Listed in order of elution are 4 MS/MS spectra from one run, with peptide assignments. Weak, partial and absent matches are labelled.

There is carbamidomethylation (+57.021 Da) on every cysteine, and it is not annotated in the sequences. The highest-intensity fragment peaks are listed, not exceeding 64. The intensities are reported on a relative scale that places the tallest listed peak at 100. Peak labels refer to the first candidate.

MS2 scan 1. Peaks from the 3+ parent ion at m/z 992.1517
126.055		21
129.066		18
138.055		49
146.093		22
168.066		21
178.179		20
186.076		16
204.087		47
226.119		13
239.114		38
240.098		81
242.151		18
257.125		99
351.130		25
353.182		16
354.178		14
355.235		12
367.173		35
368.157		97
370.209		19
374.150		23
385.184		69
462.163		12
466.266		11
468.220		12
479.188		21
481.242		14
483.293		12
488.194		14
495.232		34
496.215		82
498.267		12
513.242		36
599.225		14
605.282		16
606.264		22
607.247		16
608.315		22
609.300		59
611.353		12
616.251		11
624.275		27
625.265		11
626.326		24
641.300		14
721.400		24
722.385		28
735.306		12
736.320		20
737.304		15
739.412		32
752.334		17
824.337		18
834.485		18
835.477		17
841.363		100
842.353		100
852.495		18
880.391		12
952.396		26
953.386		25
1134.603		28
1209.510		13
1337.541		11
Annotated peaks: 374.150: y3 +HMS, 488.194: y4 +N, 616.251: y5 +Q, 842.353: y7 +PQ(+0.98), 257.125: b2 +QQ, 385.184: b3 +Q, 513.242: b4 +Q, 626.326: b5 +L, 739.412: b6 +L, 852.495: b7 +I, 599.225: y5-NH3, 824.337: y7-H2O, 952.396: y8-H2O, 953.386: y8-NH3, 239.114: b2-H2O, 240.098: b2-NH3, 367.173: b3-H2O, 368.157: b3-NH3, 495.232: b4-H2O, 496.215: b4-NH3, 608.315: b5-H2O, 609.300: b5-NH3, 721.400: b6-H2O, 722.385: b6-NH3, 834.485: b7-H2O, 226.119: int(QP), 242.151: int(QL), 354.178: int(QQP), 355.235: int(QLL), 370.209: int(QQL), 483.293: int(QQLL), 498.267: int(QQQL), 606.264: int(PQ(+0.98)QNH), 737.304: int(PQ(+0.98)QNHM)
Sequences that fit:
1. QQQQLLIQQQQQQQQQQPQ(+0.98)QNHMS (15%)
2. QQQQLLIQQQQQQQQQQPQQNHMS via the M+1 peak (15%)
3. QQQQLLIQQQQQQQQQ(+0.98)QPQQNHMS (15%)
4. QQQQLLIQQQQQQQQ(+0.98)QQPQQNHMS (10%)
5. other (45%)

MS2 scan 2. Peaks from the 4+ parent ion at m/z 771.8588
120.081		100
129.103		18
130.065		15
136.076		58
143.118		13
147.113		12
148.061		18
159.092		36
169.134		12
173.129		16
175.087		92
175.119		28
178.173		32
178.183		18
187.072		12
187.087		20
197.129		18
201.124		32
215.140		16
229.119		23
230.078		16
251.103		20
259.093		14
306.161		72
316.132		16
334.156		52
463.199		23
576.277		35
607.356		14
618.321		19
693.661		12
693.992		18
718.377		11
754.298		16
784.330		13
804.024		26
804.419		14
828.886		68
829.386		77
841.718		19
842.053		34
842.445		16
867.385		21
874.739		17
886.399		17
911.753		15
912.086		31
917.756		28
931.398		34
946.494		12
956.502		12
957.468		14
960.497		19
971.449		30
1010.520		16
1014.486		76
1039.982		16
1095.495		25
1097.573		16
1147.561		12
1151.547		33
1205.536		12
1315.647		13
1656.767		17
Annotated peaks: 175.119: y1 +R, 842.445: y7, 957.468: y8 +D, 1014.486: y9 +G, 1151.547: y10 +H, 576.277: y10(2+), 1656.767: y15, 828.886: y15(2+), 886.399: y16(2+) +D, 971.449: y18(2+) +GI, 1039.982: y19(2+) +H, 693.661: y19(3+), 1205.536: y22(2+) +SDE, 804.024: y22(3+), 841.718: y23(3+) +I, 874.739: y24(3+) +V, 917.756: y25(3+) +E, 334.156: b2 +FW, 463.199: b3 +E, 1095.495: y20-H2O(2+), 306.161: a2, 173.129: int(IS-CO), 201.124: int(IS), 229.119: int(EV), 251.103: int(SY), 316.132: int(WE), 120.081: imm. F, 136.076: imm. Y, 159.092: imm. W, 693.992: y19(3+) iso1, 829.386: y15(2+) iso1, 842.053: y23(3+) iso1
Sequences that fit:
1. FWEVISDEHGIDPTGSYHGDSD(-18.01)LQLER (55%)
2. FWEVISDEHGIDPTGSYHGDS(-18.01)DLQLER (15%)
3. FWEVISDEHGIDPTGSYHGDSDLQLE(-18.01)R (10%)
4. other (20%)
The fragments leave the site open.

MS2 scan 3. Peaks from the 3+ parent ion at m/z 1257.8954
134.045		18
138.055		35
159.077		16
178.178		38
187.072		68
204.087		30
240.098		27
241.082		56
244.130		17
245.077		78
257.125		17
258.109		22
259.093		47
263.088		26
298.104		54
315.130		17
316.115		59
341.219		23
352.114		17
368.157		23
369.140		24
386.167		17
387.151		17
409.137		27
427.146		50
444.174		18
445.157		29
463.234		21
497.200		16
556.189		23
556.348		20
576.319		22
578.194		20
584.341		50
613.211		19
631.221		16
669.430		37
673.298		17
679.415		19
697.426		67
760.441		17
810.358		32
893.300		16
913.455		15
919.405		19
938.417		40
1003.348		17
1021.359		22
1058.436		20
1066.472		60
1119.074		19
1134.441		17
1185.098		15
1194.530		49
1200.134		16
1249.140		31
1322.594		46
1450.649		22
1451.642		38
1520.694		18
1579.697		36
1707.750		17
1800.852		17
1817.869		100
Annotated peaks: 134.045: y1 +D, 263.088: y2 +E, 578.194: y5 +EGE, 893.300: y8 +GEE, 1021.359: y9 +Q, 1134.441: y10 +L, 673.298: b6, 810.358: b7 +H, 938.417: b8 +Q, 1066.472: b9 +Q, 1194.530: b10 +Q, 1322.594: b11 +Q, 1451.642: b12 +Q(+0.98), 1579.697: b13 +Q, 1707.750: b14 +Q, 245.077: y2-H2O, 1003.348: y9-H2O, 244.130: int(TAA), 298.104: int(GEE-H2O), 315.130: int(QGE), 316.115: int(GEE), 369.140: int(QEE-H2O), 386.167: int(QQQ(+0.98)), 387.151: int(QEE), 444.174: int(QGEE), 445.157: int(GEEE)
Sequences that fit:
1. AACEQLHQQQQQ(+0.98)QQEETTAATLLLQGEEEGEED via the M+1 peak (90%)

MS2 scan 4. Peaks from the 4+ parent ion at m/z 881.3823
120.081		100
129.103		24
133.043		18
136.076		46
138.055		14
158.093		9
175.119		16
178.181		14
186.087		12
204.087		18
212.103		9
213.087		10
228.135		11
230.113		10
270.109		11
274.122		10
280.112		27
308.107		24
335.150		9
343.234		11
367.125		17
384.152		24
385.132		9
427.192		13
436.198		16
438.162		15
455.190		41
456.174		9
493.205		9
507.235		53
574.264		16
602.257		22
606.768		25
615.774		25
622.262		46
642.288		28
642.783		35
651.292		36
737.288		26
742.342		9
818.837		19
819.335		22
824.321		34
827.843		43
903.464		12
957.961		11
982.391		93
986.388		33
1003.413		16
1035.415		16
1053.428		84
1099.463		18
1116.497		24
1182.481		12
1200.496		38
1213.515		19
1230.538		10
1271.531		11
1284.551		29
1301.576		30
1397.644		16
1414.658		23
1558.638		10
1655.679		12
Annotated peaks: 175.119: y1 +R, 335.150: y2 +C, 436.198: y3 +T, 507.235: y4 +A, 622.262: y5 +D, 737.288: y6 +D, 824.321: y7 +S, 982.391: y9 +TG, 1053.428: y10 +A, 1200.496: y11 +F, 1271.531: y12 +A, 827.843: y16(2+), 230.113: b2 +QT, 1003.413: b9, 1116.497: b10 +I, 1230.538: b11 +N, 615.774: b11(2+), 1301.576: b12 +A, 651.292: b12(2+), 1414.658: b13 +I, 158.093: y1-NH3, 1035.415: y10-H2O, 1182.481: y11-H2O, 818.837: y16-H2O(2+), 819.335: y16-NH3(2+), 212.103: b2-H2O, 213.087: b2-NH3, 986.388: b9-NH3, 493.205: b9-H2O(2+), 1099.463: b10-NH3, 1213.515: b11-NH3, 606.768: b11-H2O(2+), 1284.551: b12-NH3, 642.288: b12-H2O(2+), 642.783: b12-NH3(2+), 1397.644: b13-NH3, 186.087: int(NA), 228.135: int(IN), 270.109: int(PN(+0.98)G), 274.122: int(IC), 280.112: int(CF-CO), 308.107: int(CF), 384.152: int(PN(+0.98)GN), 455.190: int(PN(+0.98)GNA), 602.257: int(PN(+0.98)GNAF), 120.081: imm. F, 133.043: imm. C(cam)
Sequences that fit:
1. QTFTGHESDINAICFFPN(+0.98)GNAFATGSDDATCR (85%)
2. QTFTGHESDINAICFFPNGN(+0.98)AFATGSDDATCR (10%)
The fragments leave the site open.

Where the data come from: The study develops StrucGP, an algorithm for interpreting site-specific N-glycan structures on intact glycopeptides from tandem mass spectra. Intact glycopeptides from mouse brain, Drosophila cells and a mixture of four standard glycoproteins were analysed, using different combinations of desalting and enrichment columns and exoglycosidase digestions (sialidase, fucosidase, hexosaminidase, galactosidase) to validate the structure assignments. Sample details: organism: Mus musculus; material: brain; treatment: hexosaminidase. Digestion protease: trypsin. Instrument: Orbitrap Fusion Lumos; fragmentation: HCD.